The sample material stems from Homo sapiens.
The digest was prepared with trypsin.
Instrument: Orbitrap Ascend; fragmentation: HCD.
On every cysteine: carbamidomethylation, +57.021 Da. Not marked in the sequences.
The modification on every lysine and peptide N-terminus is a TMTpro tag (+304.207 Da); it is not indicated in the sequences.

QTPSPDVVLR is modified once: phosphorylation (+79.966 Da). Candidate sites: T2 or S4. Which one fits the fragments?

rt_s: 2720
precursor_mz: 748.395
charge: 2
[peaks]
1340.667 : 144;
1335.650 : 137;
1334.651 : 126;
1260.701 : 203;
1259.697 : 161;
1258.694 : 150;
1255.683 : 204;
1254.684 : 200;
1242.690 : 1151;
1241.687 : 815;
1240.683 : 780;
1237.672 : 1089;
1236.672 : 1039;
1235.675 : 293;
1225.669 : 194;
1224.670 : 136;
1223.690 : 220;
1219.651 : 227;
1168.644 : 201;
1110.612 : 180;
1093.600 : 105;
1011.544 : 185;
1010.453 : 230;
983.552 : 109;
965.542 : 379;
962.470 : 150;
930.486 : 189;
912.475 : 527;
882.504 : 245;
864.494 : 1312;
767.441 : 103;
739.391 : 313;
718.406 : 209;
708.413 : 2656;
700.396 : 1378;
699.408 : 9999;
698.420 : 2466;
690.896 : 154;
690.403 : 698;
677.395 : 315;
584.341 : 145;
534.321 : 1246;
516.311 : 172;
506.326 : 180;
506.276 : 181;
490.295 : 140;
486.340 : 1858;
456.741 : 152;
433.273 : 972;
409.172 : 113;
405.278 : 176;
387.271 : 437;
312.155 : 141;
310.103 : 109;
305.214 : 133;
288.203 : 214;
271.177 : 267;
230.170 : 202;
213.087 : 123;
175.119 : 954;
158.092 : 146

It is on S4, making the peptide QTPS[Phospho]PDVVLR. b2 at 534.321 and y8 at 962.470 can be matched with the modification on S4, but not with it on T2.

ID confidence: very high
Assignments: precursor-H3PO4(2+) = 699.408 | y6 = 698.420 | y4 = 486.340 | b4-H3PO4 = 700.396 | y8-H3PO4 = 864.494 | b2 = 534.321 | b1 = 433.273 | y1 = 175.119 | b6-H3PO4 = 912.475 | y3 = 387.271 | y9-H3PO4 = 965.542 | precursor-H2O(2+) = 739.391 | y2-NH3 = 271.177 | b6 = 1010.453 | b9-H3PO4 = 1223.690 | y2 = 288.203 | b7-H3PO4 = 1011.544 | a2 = 506.326 | b8-H3PO4 = 1110.612 | a1 = 405.278 | b2-H2O = 516.311 | y8 = 962.470 | y1-NH3 = 158.092 | y5-NH3 = 584.341 | int PDV = 312.155 | tag ion = 305.214 | int PD = 213.087 | y7-H3PO4 = 767.441